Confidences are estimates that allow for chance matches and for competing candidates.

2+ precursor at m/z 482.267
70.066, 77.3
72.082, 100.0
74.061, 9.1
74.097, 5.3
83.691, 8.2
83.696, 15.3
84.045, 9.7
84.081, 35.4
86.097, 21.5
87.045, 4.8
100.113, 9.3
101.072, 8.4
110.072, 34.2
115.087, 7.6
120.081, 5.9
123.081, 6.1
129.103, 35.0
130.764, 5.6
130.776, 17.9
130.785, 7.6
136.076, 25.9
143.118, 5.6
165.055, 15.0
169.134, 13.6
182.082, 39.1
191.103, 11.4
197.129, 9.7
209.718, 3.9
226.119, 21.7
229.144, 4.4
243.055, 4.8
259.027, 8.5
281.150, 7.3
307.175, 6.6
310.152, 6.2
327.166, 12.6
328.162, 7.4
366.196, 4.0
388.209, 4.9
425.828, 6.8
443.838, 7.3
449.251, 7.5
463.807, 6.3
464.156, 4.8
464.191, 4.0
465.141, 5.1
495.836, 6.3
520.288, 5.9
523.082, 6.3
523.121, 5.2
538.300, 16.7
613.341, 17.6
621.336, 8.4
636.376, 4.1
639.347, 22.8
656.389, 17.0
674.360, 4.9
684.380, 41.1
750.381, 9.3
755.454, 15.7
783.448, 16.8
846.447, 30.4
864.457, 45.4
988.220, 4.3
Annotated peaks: 191.103 y2, 328.162 y3, 538.300 y5, 639.347 y6, 864.457 y8, 197.129 b2, 636.376 b6, 310.152 y3-H2O, 520.288 y5-H2O, 621.336 y6-H2O, 750.381 y7-NH3, 846.447 y8-H2O, 307.175 b3-H2O, 169.134 a2, 226.119 int PQ, 327.166 int PQT, 449.251 int TPLH, 674.360 int PQTPLH, 70.066 immonium P, 72.082 immonium V, 74.061 immonium T, 84.045 immonium Q-NH3, 86.097 immonium L/I, 101.072 immonium Q, 110.072 immonium H
Hits:
- VPQTPLHTA (prob. 0.99)
PTMs: none
Chemical formula: C43H70N12O13
Backbone bonds with an ion: 6 of 8
Source protein: MAP kinase-activated protein kinase 3 (MAPKAPK3, Q16644)
Location: 310-318
Residues the ladder does not order: P5-L6, T8-A9

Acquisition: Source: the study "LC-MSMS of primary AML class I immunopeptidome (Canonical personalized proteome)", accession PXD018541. The biological source of the sample is Homo sapiens. Sample details: material: leukemic blasts; clinical group: acute myeloid leukemia; extract: MHC class I peptides. Take into account that no protease digestion was applied to these peptides. Instrument of acquisition: Q Exactive HF.